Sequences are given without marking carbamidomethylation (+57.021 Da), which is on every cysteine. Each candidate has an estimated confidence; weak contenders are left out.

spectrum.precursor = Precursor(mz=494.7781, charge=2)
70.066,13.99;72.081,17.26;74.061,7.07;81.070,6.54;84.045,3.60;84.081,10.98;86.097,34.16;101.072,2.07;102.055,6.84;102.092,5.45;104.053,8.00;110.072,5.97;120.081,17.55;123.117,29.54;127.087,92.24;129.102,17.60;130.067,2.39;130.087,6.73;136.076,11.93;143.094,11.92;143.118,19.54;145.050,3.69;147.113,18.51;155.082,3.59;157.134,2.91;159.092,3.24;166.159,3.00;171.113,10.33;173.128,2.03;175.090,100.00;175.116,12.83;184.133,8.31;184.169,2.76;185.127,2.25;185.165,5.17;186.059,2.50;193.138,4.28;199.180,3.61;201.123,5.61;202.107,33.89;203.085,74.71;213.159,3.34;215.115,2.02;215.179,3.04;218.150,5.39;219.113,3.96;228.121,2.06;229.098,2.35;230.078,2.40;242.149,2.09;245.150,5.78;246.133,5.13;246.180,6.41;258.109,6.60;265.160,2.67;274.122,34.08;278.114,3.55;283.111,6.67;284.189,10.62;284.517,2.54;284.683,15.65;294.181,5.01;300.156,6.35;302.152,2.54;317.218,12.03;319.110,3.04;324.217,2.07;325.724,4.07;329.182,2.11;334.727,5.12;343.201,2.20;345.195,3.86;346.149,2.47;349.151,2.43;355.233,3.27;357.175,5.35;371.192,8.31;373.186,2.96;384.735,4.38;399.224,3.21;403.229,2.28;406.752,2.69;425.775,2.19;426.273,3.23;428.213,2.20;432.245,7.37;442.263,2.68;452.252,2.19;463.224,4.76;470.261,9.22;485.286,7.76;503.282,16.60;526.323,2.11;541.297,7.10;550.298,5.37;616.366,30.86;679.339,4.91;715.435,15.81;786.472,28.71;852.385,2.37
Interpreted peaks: y1 +K 147.113; y2 +V 246.180; y3 +A 317.218; y4 +D 432.245; y5 +A 503.282; y6 +L 616.366; y7 +V 715.435; y8 +A 786.472; b2 +AM 203.085; b3 +A 274.122; y1-18 129.102; y1-17 130.087; y8-18^2+ 384.735; a2 175.090; AV-28 internal 143.118; LA-28 internal 157.134; AV internal 171.113; LA internal 185.127; VL-28 internal 185.165; VL internal 213.159; ADA internal 258.109; LAD internal 300.156; MAV internal 302.152; AVLA internal 355.233; ADAV internal 357.175; LADA internal 371.192; VLAD internal 399.224; imm V 72.081; imm K-17 84.081; imm L/I 86.097; imm M 104.053
Hits:
1) AMAVLADAVK (prob. 0.99)
Molecular formula: C43H77N11O13S
Monoisotopic mass: 987.5423 Da
Share of listed intensity explained: 52%
Bonds covered: 8 of 9
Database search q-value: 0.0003
Species: Ectocarpus siliculosus
Precursor neutral mass: 987.542 Da

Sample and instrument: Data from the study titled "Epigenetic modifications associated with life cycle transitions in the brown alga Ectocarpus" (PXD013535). Material from Ectocarpus siliculosus was analysed. Experimental condition: strain: Ec32; material: histones from isolated nuclei; extract: acid-extracted histones, SDS-PAGE gel band, protease digest. Digestion protease: trypsin. MS2 spectra: HCD, acquired on Q Exactive HF-X.